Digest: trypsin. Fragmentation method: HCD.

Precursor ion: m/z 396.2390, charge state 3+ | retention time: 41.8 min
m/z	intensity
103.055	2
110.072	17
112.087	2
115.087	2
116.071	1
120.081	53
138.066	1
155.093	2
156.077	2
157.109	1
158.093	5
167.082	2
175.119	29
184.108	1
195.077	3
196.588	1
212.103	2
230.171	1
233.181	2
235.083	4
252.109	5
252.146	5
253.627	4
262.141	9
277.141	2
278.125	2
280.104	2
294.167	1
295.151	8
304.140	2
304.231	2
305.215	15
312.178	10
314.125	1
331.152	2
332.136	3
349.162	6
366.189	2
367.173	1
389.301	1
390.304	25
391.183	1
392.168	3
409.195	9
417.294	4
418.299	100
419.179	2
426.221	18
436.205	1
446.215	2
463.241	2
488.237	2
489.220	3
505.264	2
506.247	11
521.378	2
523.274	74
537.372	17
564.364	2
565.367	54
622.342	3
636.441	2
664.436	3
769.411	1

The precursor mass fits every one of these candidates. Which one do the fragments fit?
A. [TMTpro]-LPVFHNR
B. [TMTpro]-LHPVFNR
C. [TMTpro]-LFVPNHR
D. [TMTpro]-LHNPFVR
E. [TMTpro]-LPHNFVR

Choice C ([TMTpro]-LFVPNHR). Matching the b and y ions to the spectrum gives 4 for A, 3 for B, 10 for C, 3 for D and 3 for E.

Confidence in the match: confident, 99%
Fragment assignments: 110.07 [immonium H], 112.09 [immonium R-NH3], 120.08 [immonium F], 157.11 [y1-H2O], 158.09 [y1-NH3], 175.12 [y1], 184.11 [internal-PN-CO], 212.10 [internal-PN], 252.11 [internal-NH], 253.63 [y4-NH3²⁺], 262.14 [y4²⁺], 294.17 [y2-H2O], 295.15 [y2-NH3], 305.22 [whole tag], 312.18 [y2], 349.16 [internal-PNH], 390.30 [a1], 409.20 [y3-NH3], 418.30 [b1], 426.22 [y3], 505.26 [y4-H2O], 506.25 [y4-NH3], 523.27 [y4], 537.37 [a2], 565.37 [b2], 622.34 [y5], 636.44 [a3], 664.44 [b3], 769.41 [y6]